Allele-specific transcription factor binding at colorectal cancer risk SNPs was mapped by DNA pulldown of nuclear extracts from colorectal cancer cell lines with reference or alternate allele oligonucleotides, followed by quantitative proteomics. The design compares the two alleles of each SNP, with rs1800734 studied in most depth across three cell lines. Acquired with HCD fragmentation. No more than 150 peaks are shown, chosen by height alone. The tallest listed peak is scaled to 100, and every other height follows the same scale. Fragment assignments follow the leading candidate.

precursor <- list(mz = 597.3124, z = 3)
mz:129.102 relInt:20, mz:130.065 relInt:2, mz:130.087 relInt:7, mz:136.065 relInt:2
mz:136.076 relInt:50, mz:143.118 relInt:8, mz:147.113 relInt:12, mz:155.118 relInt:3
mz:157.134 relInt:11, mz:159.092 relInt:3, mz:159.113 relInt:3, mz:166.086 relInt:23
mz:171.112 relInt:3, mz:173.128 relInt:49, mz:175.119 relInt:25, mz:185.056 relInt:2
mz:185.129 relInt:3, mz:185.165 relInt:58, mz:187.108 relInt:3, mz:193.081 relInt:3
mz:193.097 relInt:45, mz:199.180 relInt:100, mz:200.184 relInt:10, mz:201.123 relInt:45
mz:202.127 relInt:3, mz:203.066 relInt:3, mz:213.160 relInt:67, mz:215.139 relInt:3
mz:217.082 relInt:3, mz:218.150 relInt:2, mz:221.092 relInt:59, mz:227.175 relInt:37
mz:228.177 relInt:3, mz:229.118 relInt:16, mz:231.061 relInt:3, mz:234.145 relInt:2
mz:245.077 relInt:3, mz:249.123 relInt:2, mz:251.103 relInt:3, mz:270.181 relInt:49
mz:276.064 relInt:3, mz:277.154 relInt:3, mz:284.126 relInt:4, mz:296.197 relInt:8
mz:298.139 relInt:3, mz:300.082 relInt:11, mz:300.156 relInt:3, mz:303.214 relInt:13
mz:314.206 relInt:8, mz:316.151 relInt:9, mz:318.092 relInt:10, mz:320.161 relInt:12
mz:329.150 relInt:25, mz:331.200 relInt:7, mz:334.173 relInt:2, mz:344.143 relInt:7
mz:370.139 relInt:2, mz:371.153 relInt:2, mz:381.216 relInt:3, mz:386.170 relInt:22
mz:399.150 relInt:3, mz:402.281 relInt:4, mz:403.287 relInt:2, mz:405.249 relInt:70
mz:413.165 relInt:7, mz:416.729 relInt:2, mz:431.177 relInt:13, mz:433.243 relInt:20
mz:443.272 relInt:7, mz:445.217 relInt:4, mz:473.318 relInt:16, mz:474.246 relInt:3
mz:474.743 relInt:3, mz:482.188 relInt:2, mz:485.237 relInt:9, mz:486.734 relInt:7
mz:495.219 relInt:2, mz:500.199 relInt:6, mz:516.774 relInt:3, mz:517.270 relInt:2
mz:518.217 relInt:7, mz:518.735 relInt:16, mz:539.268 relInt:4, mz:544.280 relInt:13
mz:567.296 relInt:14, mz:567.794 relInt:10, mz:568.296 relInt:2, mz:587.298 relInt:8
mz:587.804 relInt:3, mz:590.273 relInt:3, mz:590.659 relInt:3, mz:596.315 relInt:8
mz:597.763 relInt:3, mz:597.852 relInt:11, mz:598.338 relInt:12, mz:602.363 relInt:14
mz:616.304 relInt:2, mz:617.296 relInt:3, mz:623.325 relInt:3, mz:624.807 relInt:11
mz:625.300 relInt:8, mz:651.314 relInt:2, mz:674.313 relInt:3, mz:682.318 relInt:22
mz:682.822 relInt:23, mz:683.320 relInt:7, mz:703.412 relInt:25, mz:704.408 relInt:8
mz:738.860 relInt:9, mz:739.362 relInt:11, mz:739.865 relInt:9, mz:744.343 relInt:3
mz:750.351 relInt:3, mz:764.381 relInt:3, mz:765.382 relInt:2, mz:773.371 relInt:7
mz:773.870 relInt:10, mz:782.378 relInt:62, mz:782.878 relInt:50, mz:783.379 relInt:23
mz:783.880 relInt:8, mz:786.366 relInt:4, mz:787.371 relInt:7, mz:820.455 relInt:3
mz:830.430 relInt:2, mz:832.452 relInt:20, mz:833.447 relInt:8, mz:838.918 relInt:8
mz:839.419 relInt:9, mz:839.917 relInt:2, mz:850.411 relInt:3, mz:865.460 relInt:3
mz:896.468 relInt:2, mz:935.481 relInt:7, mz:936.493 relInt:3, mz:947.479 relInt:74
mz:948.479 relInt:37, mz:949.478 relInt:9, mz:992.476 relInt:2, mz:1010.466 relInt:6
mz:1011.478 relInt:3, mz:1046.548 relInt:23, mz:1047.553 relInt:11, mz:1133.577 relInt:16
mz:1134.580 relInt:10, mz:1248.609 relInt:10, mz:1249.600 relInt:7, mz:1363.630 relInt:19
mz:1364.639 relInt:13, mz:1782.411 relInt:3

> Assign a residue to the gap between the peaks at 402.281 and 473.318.
A gap of 71.037 fits alanine (A), residue mass 71.037.

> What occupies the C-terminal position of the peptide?
It is arginine (R).

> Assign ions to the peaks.
y1 = 175.119, a2 = 199.180, a2 iso1 = 200.184, b2 = 227.175, b2 iso1 = 228.177, b3-H2O = 296.197, int. SLD-H2O = 298.139, int. DDS-H2O = 300.082, int. EAV = 300.156, y2 = 303.214, b3 = 314.206, int. SLD = 316.151, int. DDS = 318.092, int. LDD = 344.143, y3 = 402.281, y3 iso1 = 403.287, y7^2 = 416.729, int. SLDD = 431.177, y4 = 473.318, y8^2 = 474.246, y8^2 iso1 = 474.743, y10^2 = 567.296, y10^2 iso1 = 567.794, y10^2 iso2 = 568.296, y5 = 602.363, y11^2 = 624.807, y12^2 = 682.318, y12^2 iso1 = 682.822, y12^2 iso2 = 683.320, y6 = 703.412, y13^2 = 738.860, y13^2 iso1 = 739.362, y13^2 iso2 = 739.865, y14-H2O^2 = 773.371, y14-NH3^2 = 773.870, y14^2 = 782.378, y14^2 iso1 = 782.878, y14^2 iso2 = 783.379, y14^2 iso3 = 783.880, y7 = 832.452, y15^2 = 838.918, y15^2 iso1 = 839.419, y15^2 iso2 = 839.917, y8 = 947.479, y8 iso1 = 948.479, y8 iso2 = 949.478, y9 = 1046.548, y9 iso1 = 1047.553, y10 = 1133.577, y10 iso1 = 1134.580, y11 = 1248.609, y12 = 1363.630, y12 iso1 = 1364.639

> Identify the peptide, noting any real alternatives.
1. LLSLDDSVDETEAVKR [high]